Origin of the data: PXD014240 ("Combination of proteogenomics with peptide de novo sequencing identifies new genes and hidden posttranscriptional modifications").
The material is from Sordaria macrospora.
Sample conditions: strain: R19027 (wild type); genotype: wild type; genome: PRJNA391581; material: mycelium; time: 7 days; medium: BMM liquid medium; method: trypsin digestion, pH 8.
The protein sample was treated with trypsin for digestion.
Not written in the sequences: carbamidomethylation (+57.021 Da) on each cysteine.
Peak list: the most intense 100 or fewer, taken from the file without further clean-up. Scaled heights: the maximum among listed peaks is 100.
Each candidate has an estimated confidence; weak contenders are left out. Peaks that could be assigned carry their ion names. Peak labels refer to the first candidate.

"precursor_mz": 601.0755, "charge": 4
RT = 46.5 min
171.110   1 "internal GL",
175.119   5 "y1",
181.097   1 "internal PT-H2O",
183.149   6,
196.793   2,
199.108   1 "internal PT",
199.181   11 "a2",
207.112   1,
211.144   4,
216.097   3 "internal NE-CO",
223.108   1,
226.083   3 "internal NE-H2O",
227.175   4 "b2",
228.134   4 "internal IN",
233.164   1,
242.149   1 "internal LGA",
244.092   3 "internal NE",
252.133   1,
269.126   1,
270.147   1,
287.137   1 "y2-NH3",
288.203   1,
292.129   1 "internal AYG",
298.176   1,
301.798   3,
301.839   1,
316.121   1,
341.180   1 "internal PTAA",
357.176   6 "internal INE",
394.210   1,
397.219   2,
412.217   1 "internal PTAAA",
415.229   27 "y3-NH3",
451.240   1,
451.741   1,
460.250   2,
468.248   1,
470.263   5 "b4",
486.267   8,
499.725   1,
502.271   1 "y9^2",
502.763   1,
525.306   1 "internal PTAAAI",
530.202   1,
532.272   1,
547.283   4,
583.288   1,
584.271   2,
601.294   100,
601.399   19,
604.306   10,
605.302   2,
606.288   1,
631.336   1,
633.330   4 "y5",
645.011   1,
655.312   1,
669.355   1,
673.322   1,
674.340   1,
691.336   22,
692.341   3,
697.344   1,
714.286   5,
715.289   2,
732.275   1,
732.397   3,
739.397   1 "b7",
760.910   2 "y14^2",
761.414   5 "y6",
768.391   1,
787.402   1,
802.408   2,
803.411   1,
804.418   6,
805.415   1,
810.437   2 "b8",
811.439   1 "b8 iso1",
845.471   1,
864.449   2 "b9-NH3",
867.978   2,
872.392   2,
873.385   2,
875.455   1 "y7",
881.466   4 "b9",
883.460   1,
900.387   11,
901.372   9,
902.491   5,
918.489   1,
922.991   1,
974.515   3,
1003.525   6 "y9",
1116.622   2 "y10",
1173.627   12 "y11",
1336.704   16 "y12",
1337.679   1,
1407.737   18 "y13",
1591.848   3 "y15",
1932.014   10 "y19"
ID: IINEPTAAAIAYGLGANKSNKER, probability 0.99
Calculated mass: 2400.2761 Da | Precursor mass error: -1.3 ppm | Share of listed intensity explained: 39% | Bonds covered: 14 of 22 | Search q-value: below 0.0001 | From protein: non-chaperonin molecular chaperone ATPase (SMACR_04972, A0A8S8ZGD3) | Organism: Sordaria macrospora | Measured neutral mass: 2400.273 Da